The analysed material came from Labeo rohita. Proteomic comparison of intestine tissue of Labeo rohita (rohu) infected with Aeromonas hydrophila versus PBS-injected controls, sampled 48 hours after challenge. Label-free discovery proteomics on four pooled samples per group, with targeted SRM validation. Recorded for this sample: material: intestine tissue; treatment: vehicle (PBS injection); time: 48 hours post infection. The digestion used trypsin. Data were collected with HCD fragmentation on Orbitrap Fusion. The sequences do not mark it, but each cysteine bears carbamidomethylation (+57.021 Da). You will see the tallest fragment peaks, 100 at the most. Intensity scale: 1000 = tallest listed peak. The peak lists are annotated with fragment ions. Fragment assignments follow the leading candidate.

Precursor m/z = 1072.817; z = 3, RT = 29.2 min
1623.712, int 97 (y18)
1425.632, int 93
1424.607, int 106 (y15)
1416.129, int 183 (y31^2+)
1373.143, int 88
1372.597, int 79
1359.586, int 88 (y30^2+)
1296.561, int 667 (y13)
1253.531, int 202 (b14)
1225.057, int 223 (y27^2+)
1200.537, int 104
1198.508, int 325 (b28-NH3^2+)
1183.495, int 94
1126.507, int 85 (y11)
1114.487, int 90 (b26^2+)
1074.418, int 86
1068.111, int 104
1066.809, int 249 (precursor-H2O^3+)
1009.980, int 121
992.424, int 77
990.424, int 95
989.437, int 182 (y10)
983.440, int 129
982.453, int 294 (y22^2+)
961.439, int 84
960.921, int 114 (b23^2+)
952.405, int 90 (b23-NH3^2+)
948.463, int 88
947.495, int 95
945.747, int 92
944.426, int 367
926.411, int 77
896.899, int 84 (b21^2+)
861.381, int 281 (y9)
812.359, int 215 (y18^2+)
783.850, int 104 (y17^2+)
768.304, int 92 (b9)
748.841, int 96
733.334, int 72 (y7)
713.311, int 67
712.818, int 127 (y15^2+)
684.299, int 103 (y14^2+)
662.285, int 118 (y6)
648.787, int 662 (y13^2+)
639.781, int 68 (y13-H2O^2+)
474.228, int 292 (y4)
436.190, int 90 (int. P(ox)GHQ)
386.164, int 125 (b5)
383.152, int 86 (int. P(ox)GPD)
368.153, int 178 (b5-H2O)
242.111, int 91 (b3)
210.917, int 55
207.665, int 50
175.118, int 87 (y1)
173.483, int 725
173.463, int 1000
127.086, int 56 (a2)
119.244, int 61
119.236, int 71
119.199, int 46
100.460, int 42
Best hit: GPSGSP(ox)GPDGNKGEP(ox)GAVGAAGAP(ox)GHQGAAGMP(ox)GER (prob. 40%)
Observed mass: 3215.429 Da